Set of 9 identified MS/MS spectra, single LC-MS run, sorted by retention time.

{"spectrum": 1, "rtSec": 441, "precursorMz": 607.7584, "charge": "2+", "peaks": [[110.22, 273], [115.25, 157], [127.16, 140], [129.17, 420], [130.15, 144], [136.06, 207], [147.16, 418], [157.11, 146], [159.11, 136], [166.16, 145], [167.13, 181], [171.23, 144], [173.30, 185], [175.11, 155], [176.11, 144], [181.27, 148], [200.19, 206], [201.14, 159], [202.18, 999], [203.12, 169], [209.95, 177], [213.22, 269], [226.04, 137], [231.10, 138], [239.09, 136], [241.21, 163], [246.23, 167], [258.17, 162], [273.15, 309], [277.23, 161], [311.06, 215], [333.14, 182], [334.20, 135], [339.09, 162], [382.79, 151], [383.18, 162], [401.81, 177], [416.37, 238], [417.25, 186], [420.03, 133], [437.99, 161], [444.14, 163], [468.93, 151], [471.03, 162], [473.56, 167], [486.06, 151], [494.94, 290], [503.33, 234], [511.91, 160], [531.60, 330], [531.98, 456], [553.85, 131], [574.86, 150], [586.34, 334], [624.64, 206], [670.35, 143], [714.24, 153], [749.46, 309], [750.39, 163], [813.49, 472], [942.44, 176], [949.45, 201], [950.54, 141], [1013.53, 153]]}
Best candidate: SNAEYM(ox)SPSGR - 99%
Precursor error: -0.9 ppm
Species: Apis mellifera
Measured neutral mass: 1213.502 Da
Peak assignments: 136.06 (immonium Y); 157.11 (y1-H2O); 175.11 (y1); 202.18 (b2); 273.15 (b3); 416.37 (y4); 503.33 (y5); 813.49 (y7); 942.44 (y8); 1013.53 (y9)

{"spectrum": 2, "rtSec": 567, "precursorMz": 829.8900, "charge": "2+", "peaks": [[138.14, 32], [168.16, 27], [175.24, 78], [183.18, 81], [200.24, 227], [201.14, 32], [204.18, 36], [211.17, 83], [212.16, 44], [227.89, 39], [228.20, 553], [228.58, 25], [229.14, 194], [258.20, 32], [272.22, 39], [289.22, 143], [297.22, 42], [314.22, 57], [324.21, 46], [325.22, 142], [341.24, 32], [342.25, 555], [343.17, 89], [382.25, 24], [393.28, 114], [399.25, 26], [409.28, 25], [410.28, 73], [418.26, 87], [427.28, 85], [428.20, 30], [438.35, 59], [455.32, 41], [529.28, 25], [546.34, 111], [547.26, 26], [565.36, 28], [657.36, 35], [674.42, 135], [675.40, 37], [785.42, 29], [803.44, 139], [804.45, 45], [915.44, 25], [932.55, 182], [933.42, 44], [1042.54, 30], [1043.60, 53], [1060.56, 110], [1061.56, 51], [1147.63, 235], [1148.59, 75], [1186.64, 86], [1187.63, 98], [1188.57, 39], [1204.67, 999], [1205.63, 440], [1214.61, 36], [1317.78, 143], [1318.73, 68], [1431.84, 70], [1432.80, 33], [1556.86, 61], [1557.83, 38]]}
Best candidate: LNNIGSQEEQQENR - 99%
Precursor error: -0.1 ppm
Species: Apis mellifera
Measured neutral mass: 1657.765 Da
Peak assignments: 175.24 (y1); 200.24 (a2); 211.17 (b2-NH3); 228.20 (b2); 272.22 (y2-NH3); 289.22 (y2); 314.22 (a3); 324.21 (b3-H2O); 325.22 (b3-NH3); 342.25 (b3); 418.26 (y3); 427.28 (a4); 438.35 (b4-NH3); 455.32 (b4); 529.28 (y4-NH3); 546.34 (y4); 547.26 (y4 13C); 565.36 (y9-H2O^2); 657.36 (y5-NH3); 674.42 (y5); 675.40 (y5 13C); 785.42 (y6-H2O); 803.44 (y6); 804.45 (y6 13C); 915.44 (y7-NH3); 932.55 (y7); 933.42 (y7 13C); 1042.54 (y8-H2O); 1043.60 (y8-NH3); 1060.56 (y8); 1061.56 (y8 13C); 1147.63 (y9); 1148.59 (y9 13C); 1186.64 (y10-H2O); 1187.63 (y10-NH3); 1188.57 (y10-NH3 13C); 1204.67 (y10); 1205.63 (y10 13C); 1317.78 (y11); 1318.73 (y11 13C); 1431.84 (y12); 1432.80 (y12 13C)

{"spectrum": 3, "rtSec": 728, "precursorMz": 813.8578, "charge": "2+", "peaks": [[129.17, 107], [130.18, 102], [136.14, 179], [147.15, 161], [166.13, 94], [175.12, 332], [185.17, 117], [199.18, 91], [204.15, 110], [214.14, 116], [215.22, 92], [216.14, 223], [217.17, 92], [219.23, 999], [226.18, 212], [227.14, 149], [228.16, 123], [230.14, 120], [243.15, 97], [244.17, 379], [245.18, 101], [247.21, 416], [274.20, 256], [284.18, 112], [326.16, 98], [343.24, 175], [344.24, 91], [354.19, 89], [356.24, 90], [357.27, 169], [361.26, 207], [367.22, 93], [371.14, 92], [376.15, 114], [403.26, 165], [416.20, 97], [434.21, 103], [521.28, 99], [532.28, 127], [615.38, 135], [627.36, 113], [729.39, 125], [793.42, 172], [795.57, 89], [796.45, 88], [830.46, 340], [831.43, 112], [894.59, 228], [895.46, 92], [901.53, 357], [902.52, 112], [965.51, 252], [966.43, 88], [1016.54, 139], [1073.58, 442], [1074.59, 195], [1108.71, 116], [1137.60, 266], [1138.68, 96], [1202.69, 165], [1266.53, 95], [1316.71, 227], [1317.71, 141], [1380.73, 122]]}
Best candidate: FVNEGDATNM(ox)EEVR - 99%
Precursor error: +1.2 ppm
Species: Apis mellifera
Measured neutral mass: 1625.701 Da
Peak assignments: 175.12 (y1); 219.23 (a2); 247.21 (b2); 274.20 (y2); 343.24 (b3-H2O); 361.26 (b3); 403.26 (y3); 532.28 (y4); 793.42 (y6); 894.59 (y7); 895.46 (y7 13C); 965.51 (y8); 966.43 (y8 13C); 1137.60 (y10); 1138.68 (y10 13C); 1266.53 (y11); 1380.73 (y12)

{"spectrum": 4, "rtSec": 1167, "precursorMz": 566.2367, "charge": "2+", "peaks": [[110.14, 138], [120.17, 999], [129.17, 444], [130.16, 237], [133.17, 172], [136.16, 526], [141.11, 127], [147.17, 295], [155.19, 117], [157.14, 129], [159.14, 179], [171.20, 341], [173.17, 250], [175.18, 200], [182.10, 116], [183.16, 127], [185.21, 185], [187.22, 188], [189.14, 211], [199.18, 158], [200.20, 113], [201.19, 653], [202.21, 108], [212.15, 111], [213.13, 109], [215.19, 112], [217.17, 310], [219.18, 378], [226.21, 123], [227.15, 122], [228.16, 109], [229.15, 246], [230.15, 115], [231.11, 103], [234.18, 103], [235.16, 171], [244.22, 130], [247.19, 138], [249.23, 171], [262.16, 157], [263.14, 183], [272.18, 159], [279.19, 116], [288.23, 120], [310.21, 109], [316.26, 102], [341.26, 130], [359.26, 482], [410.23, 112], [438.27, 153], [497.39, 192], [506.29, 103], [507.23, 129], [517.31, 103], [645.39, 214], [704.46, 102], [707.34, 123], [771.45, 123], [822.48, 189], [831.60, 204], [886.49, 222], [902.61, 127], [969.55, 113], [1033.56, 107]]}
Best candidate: TDFDM(ox)FPDK - 99%
Precursor error: -0.2 ppm
Species: Apis mellifera
Measured neutral mass: 1130.459 Da
Peak assignments: 120.17 (immonium F); 129.17 (y1-H2O); 147.17 (y1); 189.14 (a2); 199.18 (b2-H2O); 217.17 (b2); 244.22 (y2-H2O); 262.16 (y2); 341.26 (y3-H2O); 359.26 (y3); 506.29 (y4)

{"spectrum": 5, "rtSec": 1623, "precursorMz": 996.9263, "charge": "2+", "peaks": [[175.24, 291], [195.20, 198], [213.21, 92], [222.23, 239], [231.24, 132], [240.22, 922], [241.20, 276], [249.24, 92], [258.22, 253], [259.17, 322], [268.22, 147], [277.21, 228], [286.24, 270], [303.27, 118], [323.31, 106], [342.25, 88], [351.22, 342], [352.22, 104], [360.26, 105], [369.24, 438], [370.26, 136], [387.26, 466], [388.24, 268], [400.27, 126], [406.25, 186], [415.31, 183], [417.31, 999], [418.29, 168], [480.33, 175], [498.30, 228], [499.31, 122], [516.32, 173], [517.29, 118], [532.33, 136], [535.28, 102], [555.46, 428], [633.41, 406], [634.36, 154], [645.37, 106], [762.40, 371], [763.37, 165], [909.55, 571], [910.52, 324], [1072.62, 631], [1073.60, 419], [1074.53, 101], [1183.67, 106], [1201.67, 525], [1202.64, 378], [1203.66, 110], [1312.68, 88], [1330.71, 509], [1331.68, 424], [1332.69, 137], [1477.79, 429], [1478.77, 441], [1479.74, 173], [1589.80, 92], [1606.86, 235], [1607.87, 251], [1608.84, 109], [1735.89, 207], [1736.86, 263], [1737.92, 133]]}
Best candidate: EKEEFEEYFETDNQR - 99%
Precursor error: -0.2 ppm
Species: Apis mellifera
Measured neutral mass: 1991.838 Da
Peak assignments: 175.24 (y1); 240.22 (b2-H2O); 258.22 (b2); 286.24 (y2-NH3); 303.27 (y2); 369.24 (b3-H2O); 387.26 (b3); 400.27 (y3-NH3); 417.31 (y3); 418.29 (y3 13C); 498.30 (b4-H2O); 516.32 (b4); 532.33 (y4); 633.41 (y5); 634.36 (y5 13C); 645.37 (b5-H2O); 762.40 (y6); 763.37 (y6 13C); 909.55 (y7); 910.52 (y7 13C); 1072.62 (y8); 1073.60 (y8 13C); 1183.67 (y9-H2O); 1201.67 (y9); 1202.64 (y9 13C); 1312.68 (y10-H2O); 1330.71 (y10); 1331.68 (y10 13C); 1477.79 (y11); 1478.77 (y11 13C); 1589.80 (y12-NH3); 1606.86 (y12); 1607.87 (y12 13C); 1735.89 (y13); 1736.86 (y13 13C)

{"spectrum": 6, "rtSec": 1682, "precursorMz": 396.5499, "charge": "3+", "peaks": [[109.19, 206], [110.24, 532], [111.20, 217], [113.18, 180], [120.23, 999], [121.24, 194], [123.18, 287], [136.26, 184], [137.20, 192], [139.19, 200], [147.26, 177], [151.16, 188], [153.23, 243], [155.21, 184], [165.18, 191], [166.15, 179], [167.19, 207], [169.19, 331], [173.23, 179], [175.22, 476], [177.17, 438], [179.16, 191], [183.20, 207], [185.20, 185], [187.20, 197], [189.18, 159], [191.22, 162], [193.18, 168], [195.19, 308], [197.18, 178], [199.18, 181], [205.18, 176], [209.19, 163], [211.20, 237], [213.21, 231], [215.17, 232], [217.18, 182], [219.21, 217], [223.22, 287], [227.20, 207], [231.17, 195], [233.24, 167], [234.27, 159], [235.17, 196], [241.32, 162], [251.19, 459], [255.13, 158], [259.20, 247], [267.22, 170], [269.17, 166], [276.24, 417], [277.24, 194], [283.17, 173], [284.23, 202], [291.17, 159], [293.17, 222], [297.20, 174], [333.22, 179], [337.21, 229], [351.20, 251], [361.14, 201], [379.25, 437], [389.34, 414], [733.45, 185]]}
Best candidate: GFLHGVGMITR - 95%
Precursor error: -0.2 ppm
Species: Apis mellifera
Measured neutral mass: 1186.628 Da
Peak assignments: 110.24 (immonium H); 120.23 (immonium F); 175.22 (y1); 177.17 (a2); 187.20 (b2-H2O); 195.19 (y3^2); 205.18 (b2); 276.24 (y2); 389.34 (y3); 733.45 (y7)

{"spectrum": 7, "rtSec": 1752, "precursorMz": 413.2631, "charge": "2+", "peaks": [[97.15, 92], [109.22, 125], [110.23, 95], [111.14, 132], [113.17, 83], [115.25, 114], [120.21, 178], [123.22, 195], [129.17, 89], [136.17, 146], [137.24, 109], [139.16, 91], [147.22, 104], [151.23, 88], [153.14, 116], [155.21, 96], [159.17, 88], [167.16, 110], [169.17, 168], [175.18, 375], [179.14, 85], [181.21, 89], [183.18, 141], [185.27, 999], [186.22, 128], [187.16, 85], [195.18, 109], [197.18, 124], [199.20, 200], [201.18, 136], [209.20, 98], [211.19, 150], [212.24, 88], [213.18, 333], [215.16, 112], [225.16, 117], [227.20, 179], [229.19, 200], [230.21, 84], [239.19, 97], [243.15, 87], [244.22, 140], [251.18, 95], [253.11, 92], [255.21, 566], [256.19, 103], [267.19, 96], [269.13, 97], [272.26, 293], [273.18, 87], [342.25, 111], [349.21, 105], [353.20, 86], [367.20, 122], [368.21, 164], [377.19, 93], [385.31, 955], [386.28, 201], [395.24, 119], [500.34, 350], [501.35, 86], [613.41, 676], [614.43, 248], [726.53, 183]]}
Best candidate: VLLDLPR - 99%
Precursor error: -0.4 ppm
Species: Apis mellifera
Measured neutral mass: 824.512 Da
Peak assignments: 175.18 (y1); 185.27 (a2); 195.18 (b2-H2O); 213.18 (b2); 255.21 (y2-NH3); 272.26 (y2); 385.31 (y3); 386.28 (y3 13C); 500.34 (y4); 501.35 (y4 13C); 613.41 (y5); 614.43 (y5 13C); 726.53 (y6)

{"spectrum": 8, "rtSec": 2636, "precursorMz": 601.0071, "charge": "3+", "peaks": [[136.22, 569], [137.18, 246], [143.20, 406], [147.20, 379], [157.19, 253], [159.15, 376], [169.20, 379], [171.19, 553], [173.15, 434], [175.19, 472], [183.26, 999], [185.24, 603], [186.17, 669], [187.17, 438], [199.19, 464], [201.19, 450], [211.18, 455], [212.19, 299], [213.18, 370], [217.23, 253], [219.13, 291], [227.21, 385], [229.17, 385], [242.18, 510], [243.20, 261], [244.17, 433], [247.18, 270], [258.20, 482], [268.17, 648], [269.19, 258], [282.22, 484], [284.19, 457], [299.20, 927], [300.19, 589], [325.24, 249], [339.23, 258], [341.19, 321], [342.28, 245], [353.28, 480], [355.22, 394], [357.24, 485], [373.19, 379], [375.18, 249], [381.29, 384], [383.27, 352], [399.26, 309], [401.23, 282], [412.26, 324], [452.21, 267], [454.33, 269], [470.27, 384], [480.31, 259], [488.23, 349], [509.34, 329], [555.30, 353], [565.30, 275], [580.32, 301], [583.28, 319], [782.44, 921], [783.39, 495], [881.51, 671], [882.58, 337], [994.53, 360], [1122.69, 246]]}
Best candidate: QGLPIGIQIVGGLHQDR - 99%
Precursor error: -0.6 ppm
Species: Apis mellifera
Measured neutral mass: 1799.999 Da
Peak assignments: 157.19 (y1-H2O); 175.19 (y1); 186.17 (b2); 299.20 (b3); 375.18 (y10^3); 401.23 (y3-NH3); 509.34 (b5); 555.30 (y4); 782.44 (y7); 783.39 (y7 13C); 881.51 (y8); 882.58 (y8 13C); 994.53 (y9); 1122.69 (y10)

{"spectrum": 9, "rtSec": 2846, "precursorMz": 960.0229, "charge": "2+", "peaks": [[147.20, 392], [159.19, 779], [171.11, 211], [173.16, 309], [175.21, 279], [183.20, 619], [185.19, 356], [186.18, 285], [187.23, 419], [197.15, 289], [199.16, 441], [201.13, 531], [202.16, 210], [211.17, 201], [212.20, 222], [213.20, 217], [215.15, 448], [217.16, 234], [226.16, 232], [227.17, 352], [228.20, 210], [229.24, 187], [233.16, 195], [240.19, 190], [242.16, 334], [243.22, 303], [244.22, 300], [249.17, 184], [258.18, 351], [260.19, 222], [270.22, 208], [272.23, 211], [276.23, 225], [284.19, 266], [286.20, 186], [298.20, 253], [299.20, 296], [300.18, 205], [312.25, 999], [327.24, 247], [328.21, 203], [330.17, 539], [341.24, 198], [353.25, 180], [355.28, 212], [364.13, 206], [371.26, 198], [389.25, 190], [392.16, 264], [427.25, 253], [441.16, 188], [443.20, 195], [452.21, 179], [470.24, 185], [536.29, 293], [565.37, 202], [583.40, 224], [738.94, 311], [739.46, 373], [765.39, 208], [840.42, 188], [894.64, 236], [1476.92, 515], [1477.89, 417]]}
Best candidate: ISEIPPTSSISGITFLEK - 90%
Precursor error: +0.7 ppm
Species: Apis mellifera
Measured neutral mass: 1918.031 Da
Peak assignments: 147.20 (y1); 173.16 (a2); 183.20 (b2-H2O); 201.13 (b2); 258.18 (y2-H2O); 276.23 (y2); 312.25 (b3-H2O); 330.17 (b3); 371.26 (y3-H2O); 389.25 (y3); 443.20 (b4); 536.29 (y4); 738.94 (y14^2); 894.64 (y8 or y17-H2O^2); 1476.92 (y14); 1477.89 (y14 13C)

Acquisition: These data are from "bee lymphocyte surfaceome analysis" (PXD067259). Species: Apis mellifera. Sample details: material: hemocytes; extract: cell-surface tryptic shaving peptides. Proteolysis: trypsin. Instrument and fragmentation method: Orbitrap Exploris 240, HCD. Fragments were measured at unit resolution, so match them within 0.5 m/z.